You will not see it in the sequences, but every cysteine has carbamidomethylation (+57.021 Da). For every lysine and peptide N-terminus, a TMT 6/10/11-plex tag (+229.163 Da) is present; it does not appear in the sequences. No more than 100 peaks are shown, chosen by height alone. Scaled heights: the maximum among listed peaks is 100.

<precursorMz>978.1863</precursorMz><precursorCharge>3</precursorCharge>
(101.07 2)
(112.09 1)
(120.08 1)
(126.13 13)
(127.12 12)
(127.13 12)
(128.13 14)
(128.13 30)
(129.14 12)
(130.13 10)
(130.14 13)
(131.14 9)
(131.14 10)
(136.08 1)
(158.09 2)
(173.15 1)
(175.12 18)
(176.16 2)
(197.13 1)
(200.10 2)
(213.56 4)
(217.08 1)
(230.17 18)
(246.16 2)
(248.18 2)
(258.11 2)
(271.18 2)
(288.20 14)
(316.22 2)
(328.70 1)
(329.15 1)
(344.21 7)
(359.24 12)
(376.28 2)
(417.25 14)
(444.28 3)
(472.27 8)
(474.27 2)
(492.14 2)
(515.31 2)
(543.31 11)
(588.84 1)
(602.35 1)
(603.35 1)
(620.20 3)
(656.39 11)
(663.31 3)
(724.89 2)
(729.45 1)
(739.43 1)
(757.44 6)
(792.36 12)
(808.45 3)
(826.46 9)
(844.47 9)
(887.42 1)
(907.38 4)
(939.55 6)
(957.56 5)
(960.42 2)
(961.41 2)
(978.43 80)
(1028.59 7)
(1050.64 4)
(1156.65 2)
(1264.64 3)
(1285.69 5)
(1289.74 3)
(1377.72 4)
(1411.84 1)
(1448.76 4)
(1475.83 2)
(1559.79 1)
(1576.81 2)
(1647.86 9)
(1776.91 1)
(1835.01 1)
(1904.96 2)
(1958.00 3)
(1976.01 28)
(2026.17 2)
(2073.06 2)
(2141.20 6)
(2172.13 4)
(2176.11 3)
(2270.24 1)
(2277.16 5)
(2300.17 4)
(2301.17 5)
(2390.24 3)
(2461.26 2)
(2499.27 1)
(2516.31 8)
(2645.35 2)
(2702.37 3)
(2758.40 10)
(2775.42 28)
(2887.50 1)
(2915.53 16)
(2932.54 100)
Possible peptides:
* NQALTSLAQEAQALKDEMDELR: near certain
Modifications: only the fixed ones
Formula: C118[13C]8H212N32[15N]2O43S
Theoretical neutral mass: 2931.5377 Da
Bond coverage: 20 of 21
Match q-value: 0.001
Organism: Homo sapiens
Neutral mass: 2931.537 Da
Order taken from the database: M18-D19
Annotation: 101.07 imm(Q) | 112.09 imm(R-NH3) | 126.13 reporter ion | 127.12 reporter ion | 127.13 reporter ion | 128.13 reporter ion | 128.13 reporter ion | 129.14 reporter ion | 130.13 reporter ion | 130.14 reporter ion | 131.14 reporter ion | 131.14 reporter ion | 158.09 y1-NH3 | 175.12 y1 | 200.10 QA internal | 230.17 whole tag | 258.11 QE internal | 271.18 y2-NH3 | 288.20 y2 | 316.22 a1 | 329.15 AQE internal | 344.21 b1 | 417.25 y3 | 444.28 a2 | 472.27 b2 | 515.31 a3 | 543.31 b3 | 656.39 b4 | 663.31 y5 | 724.89 y10^2 | 729.45 a5 | 739.43 b5-H2O | 757.44 b5 | 792.36 y6 | 826.46 b6-H2O | 844.47 b6 | 907.38 y7 | 939.55 b7-H2O | 957.56 b7 | 1028.59 b8 | 1156.65 b9 | 1264.64 y8 | 1285.69 b10 | 1377.72 y9 | 1448.76 y10 | 1559.79 y11-NH3 | 1576.81 y11 | 1647.86 y12 | 1776.91 y13 | 1904.96 y14 | 1958.00 y15-H2O | 1976.01 y15 | 2026.17 b15 | 2141.20 b16 | 2176.11 y17 | 2270.24 b17 | 2277.16 y18 | 2390.24 y19 | 2461.26 y20 | 2499.27 b19-NH3 | 2516.31 b19 | 2645.35 b20 | 2932.54 p

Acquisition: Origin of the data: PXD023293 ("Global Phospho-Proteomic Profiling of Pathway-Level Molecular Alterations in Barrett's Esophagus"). The sample derives from Homo sapiens. Sample conditions: material: esophageal biopsy; multiplexed: Barrett's esophagus, paired adjacent normal and non-Barrett's control biopsies. Proteins were cut into peptides with trypsin. Instrument for these spectra: Q Exactive HF-X. Multiply charged fragments may be listed at their singly charged m/z, since the data were charge-deconvoluted.